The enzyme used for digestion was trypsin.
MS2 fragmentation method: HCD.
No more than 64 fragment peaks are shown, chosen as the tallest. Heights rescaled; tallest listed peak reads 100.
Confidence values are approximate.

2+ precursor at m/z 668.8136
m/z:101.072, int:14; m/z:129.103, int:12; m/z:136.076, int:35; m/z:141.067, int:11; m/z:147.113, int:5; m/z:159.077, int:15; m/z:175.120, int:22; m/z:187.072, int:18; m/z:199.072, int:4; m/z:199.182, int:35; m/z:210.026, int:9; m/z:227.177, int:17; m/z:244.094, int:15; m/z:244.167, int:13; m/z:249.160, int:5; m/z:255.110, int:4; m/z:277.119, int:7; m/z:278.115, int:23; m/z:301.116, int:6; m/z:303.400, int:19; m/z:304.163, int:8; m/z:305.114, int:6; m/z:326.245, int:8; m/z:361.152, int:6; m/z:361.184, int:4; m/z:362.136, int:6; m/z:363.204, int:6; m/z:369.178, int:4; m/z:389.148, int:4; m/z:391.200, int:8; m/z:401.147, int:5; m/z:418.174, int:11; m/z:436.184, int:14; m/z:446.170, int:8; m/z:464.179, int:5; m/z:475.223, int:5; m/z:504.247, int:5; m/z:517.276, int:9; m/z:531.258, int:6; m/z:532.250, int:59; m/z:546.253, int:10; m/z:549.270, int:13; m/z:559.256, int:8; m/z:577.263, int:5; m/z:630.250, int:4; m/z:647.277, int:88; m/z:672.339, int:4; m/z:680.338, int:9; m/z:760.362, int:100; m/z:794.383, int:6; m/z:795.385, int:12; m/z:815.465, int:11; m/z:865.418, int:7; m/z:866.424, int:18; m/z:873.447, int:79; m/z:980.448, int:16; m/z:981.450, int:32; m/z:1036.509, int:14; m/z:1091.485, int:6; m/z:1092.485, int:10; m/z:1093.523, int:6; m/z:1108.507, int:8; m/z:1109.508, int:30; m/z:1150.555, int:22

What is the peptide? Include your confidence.
GEGGYLIN(+0.98)GNGER (very strong, 99%)

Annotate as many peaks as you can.
136.08 (Imm-Y), 159.08 (a(2)+), 175.12 (y(1)+), 187.07 (b(2)+), 199.18 (internal-LI-CO), 227.18 (internal-LI), 244.09 (b(3)+), 278.12 (internal-GGY), 301.12 (b(4)+), 304.16 (y(2)+), 361.18 (y(3)+), 391.20 (internal-GGYL), 436.18 (a(5)+), 446.17 (b(5)-H2O+), 464.18 (b(5)+), 475.22 (y(4)+), 532.25 (y(5)+), 549.27 (a(6)+), 559.26 (b(6)-H2O+), 577.26 (b(6)+), 630.25 (y(6)-NH3+), 647.28 (y(6)+), 672.34 (b(7)-H2O+), 760.36 (y(7)+), 873.45 (y(8)+), 1036.51 (y(9)+), 1093.52 (y(10)+), 1150.56 (y(11)+)

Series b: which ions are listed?
b2, b3, b4, b5 and b6.

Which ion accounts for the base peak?
The peak at m/z 760.362 is y(7)+: the last 7 residues (INGNGER), charge 1+.

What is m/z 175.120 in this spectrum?
m/z 175.120 is y(1)+: the last residue (R), charge 1+.